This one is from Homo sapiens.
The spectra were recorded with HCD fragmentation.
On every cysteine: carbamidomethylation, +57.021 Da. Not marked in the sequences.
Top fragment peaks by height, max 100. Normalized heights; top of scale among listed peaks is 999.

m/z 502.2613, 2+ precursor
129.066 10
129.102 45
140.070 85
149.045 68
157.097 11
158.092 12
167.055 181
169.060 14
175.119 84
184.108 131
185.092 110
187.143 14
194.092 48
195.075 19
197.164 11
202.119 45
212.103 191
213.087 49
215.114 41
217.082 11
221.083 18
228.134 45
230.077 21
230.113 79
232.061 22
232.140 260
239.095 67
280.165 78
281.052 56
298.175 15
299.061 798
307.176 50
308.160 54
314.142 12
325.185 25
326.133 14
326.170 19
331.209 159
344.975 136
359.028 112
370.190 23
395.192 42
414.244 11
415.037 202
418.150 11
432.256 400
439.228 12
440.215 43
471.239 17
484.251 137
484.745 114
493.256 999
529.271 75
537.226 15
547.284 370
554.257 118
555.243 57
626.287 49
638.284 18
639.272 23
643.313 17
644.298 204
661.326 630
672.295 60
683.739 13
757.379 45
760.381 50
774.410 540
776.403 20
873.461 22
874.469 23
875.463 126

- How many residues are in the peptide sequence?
  Number of residues: 9.

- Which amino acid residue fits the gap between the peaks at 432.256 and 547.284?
  Taking the difference yields 115.028, in agreement with aspartate (D), residue mass 115.027.

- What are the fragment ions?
  175.119: y1
232.140: y2
331.209: y3
432.256: y4
547.284: y5
661.326: y6
774.410: y7
875.463: y8
230.113: b2
158.092: y1-NH3
215.114: y2-NH3
414.244: y4-H2O
529.271: y5-H2O
643.313: y6-H2O
644.298: y6-NH3
757.379: y7-NH3
212.103: b2-H2O
213.087: b2-NH3
325.185: b3-H2O
326.170: b3-NH3
439.228: b4-H2O
440.215: b4-NH3
554.257: b5-H2O
555.243: b5-NH3
202.119: a2
493.256: p-H2O²⁺
129.102: int. VG-CO
157.097: int. VG
217.082: int. DT
228.134: int. LN
230.077: int. ND

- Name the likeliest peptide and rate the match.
  QTLNDTVGR [99%]

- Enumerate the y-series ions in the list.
  y1, y2, y3, y4, y5, y6, y7 and y8.

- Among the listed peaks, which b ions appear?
  b2.

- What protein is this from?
  Hypoxia-inducible factor 1-alpha inhibitor (HIF1AN, Q9NWT6), residues 148 to 156.